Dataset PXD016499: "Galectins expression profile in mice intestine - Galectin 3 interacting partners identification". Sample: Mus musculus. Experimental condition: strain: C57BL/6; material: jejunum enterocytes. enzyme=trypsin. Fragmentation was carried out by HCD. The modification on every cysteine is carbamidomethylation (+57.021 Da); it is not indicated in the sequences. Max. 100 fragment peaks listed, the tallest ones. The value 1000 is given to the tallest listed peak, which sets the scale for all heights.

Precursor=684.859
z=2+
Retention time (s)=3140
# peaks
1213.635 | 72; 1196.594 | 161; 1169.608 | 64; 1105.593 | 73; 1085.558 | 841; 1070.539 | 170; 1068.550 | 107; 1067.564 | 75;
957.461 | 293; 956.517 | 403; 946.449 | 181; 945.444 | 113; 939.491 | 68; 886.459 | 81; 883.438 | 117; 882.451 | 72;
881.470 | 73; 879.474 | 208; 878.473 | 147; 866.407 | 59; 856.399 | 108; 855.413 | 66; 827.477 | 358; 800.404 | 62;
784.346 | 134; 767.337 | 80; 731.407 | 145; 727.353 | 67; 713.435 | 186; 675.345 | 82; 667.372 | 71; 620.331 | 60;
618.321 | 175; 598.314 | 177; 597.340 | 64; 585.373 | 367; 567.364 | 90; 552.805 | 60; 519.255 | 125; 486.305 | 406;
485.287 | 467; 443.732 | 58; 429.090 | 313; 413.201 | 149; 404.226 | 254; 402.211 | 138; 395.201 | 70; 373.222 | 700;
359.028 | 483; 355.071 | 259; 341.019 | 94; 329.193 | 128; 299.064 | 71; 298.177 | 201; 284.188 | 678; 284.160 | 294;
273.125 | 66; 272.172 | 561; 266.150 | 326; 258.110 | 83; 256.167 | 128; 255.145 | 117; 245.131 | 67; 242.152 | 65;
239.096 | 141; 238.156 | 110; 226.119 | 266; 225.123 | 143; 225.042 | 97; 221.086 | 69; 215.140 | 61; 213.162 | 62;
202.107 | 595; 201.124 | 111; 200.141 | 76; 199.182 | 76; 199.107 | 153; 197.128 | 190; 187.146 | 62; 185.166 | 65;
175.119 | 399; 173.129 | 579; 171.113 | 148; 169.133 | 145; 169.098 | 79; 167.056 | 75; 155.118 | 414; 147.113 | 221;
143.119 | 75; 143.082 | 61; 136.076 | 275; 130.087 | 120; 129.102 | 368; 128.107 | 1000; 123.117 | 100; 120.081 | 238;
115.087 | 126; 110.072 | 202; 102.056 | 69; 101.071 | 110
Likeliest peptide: (ac)-LQEENQVITPR
Chance of being right: 85%
Mods: acetylation on the N-terminus
Molecular formula: C58H97N17O21
Matched intensity: 45%
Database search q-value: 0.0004
Protein match: Villin-1 (Vil1, Q62468)
Organism: Mus musculus
Order not shown by the fragments: none
Ions assigned: 101.071 (imm(Q)), 102.056 (imm(E)), 128.107 (a1), 171.113 (int TP-CO), 175.119 (y1), 185.166 (int VI-CO), 187.146 (int IT-CO), 197.128 (int IT-H2O), 199.107 (int TP), 213.162 (int VI), 215.140 (int IT), 255.145 (y2-NH3), 256.167 (a2), 258.110 (int QE), 266.150 (b2-H2O), 272.172 (y2), 284.160 (b2), 284.188 (y5-H2O 2+), 373.222 (y3), 413.201 (b3), 486.305 (y4), 567.364 (y5-H2O), 585.373 (y5), 598.314 (y10-H2O 2+), 713.435 (y6), 784.346 (b6), 827.477 (y7), 939.491 (y8-NH3), 956.517 (y8), 1067.564 (y9-H2O), 1085.558 (y9), 1196.594 (y10-NH3), 1213.635 (y10)